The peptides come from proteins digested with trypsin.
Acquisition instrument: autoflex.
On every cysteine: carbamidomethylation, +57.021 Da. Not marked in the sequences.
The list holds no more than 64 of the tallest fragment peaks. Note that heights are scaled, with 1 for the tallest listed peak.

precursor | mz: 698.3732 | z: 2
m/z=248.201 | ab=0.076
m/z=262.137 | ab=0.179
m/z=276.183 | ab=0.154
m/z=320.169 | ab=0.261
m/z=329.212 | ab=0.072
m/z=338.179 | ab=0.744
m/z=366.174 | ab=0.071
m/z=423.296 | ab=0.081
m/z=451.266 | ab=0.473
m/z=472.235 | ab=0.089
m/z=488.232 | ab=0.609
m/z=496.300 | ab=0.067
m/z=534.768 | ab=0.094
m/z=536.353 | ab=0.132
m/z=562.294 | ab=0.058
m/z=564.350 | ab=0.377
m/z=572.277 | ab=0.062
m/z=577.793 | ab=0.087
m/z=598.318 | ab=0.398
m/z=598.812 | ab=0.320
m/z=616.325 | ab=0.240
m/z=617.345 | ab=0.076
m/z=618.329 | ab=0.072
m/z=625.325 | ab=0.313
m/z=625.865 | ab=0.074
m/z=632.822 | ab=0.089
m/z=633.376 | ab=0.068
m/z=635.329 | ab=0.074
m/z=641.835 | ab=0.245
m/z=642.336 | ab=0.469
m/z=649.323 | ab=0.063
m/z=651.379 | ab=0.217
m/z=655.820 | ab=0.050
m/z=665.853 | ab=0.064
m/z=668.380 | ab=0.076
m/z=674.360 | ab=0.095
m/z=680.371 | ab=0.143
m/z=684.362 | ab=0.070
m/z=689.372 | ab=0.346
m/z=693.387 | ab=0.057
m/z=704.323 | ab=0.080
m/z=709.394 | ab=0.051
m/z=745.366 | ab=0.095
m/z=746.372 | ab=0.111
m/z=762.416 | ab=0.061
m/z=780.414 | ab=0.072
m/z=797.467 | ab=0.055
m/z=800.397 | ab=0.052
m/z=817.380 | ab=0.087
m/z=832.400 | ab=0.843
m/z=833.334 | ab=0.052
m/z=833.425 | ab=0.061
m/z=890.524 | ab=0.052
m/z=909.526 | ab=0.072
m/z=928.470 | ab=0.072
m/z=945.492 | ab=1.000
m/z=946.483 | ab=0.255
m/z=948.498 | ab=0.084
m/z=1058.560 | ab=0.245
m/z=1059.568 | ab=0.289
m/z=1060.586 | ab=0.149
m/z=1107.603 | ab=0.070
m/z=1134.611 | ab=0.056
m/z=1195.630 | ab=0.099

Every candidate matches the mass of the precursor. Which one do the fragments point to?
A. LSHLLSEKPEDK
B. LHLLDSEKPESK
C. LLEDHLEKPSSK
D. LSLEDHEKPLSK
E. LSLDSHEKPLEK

It's A: LSHLLSEKPEDK. Number of matched b and y ions: 17 for A, 2 for B, 2 for C, 4 for D and 4 for E.

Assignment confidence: 99%
Interpreted peaks:
y2 +DK	262.137
y4 +PE	488.232
y5 +K	616.325
y6 +E	745.366
y7 +S	832.400
y8 +L	945.492
y9 +L	1058.560
y10 +H	1195.630
y10(2+)	598.318
y11(2+) +S	641.835
b3 +LSH	338.179
b4 +L	451.266
b5 +L	564.350
b6 +S	651.379
b7 +E	780.414
b10 +KPE	1134.611
b11(2+) +D	625.325
y8-NH3	928.470
y11-H2O(2+)	632.822
b3-H2O	320.169
b6-H2O	633.376
b7-H2O	762.416
b8-H2O	890.524
a5	536.353
prec-H2O(2+)	689.372
y9+i	1059.568